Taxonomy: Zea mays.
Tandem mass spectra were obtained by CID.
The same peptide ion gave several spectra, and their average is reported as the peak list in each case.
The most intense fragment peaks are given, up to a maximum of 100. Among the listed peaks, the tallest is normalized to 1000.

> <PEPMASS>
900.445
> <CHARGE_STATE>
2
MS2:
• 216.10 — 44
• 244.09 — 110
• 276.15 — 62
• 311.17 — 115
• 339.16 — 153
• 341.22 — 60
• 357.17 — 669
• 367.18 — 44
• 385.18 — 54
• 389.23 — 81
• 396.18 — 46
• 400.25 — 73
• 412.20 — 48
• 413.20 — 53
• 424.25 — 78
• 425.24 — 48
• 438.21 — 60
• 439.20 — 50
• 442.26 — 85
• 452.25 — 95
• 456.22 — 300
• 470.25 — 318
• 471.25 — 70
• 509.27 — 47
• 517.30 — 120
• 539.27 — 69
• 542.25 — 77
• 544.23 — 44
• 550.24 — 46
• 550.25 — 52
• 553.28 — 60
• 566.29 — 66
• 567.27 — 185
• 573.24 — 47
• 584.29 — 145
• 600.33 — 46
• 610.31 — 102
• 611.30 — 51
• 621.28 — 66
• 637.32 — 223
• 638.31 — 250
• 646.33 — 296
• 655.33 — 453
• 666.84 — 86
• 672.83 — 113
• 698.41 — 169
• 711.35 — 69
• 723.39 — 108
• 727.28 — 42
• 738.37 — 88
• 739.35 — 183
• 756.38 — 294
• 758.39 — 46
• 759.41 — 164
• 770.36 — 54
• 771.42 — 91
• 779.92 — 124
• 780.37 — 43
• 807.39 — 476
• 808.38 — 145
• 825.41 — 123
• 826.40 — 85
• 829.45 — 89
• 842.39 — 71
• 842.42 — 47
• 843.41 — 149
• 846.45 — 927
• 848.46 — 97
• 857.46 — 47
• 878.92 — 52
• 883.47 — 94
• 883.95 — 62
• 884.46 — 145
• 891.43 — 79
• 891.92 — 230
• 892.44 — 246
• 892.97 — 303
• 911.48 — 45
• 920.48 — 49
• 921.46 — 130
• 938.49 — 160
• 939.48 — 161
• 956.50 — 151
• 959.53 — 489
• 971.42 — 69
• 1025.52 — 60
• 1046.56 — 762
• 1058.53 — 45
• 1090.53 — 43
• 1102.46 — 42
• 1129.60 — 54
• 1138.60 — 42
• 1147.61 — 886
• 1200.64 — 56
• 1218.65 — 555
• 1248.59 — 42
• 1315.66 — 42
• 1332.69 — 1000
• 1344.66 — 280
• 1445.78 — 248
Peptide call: WPTAPTGMEMPVVEVR
Estimated confidence: 90%
Mods: none
Monoisotopic mass: 1798.8746 Da
Share of listed intensity explained: 16%
Bond coverage: 8 of 15
Annotation: b3-H2O = 367.18, b3 = 385.18, b4-H2O = 438.21, b4 = 456.22, b5 = 553.28, y12++ = 672.83, y6 = 698.41, b7 = 711.35, y15++ = 807.39, y7 = 829.45, b8 = 842.39, precursor-H2O++ = 891.43, precursor-NH3++ = 891.92, precursor-NH3++ 13C = 892.44, b9 = 971.42, b10 = 1102.46, y12 = 1344.66